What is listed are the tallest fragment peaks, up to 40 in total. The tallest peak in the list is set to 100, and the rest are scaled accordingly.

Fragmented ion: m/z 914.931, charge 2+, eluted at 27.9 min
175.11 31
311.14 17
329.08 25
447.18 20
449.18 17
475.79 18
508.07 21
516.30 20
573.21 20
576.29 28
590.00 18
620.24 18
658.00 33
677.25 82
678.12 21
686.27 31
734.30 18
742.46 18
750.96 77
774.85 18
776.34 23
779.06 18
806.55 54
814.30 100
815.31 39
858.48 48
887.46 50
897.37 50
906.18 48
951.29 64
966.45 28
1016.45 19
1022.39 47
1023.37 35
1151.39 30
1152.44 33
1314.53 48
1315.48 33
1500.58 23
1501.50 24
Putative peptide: LSQWYEAHHGSLNMR
Confidence: 80%
Other possibilities: LSQWYEAHHAGLNM[Oxidation]R [15%]
Different peptides fit this precursor.
Measured neutral mass: 1827.847 Da
Ions assigned, taking the likeliest candidate:
  175.11 y1
  620.24 y5
  677.25 y6
  814.30 y7
  951.29 y8
  1022.39 y9
  1151.39 y10
  576.29 y10(2+)
  1314.53 y11
  658.00 y11(2+)
  1500.58 y12
  750.96 y12(2+)
  858.48 y14(2+)
  329.08 b3
  508.07 b8(2+)
  1152.44 b9
  311.14 b3-18
  906.18 prec-18(2+)
  678.12 y6 13C
  815.31 y7 13C
  1023.37 y9 13C
  1315.48 y11 13C
  1501.50 y12 13C

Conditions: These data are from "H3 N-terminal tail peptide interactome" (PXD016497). Origin (species): Xenopus laevis. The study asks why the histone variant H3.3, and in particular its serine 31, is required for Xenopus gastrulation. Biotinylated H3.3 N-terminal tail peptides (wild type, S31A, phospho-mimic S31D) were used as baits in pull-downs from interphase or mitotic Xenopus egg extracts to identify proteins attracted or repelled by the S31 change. Sample details: material: egg extract; extract: biotinylated H3.3 N-terminal tail peptide pull-down, streptavidin beads. Digestion: trypsin. The spectra come from Orbitrap Fusion, and fragmentation was by HCD. Low-resolution MS/MS; allow 0.5 m/z on fragment masses.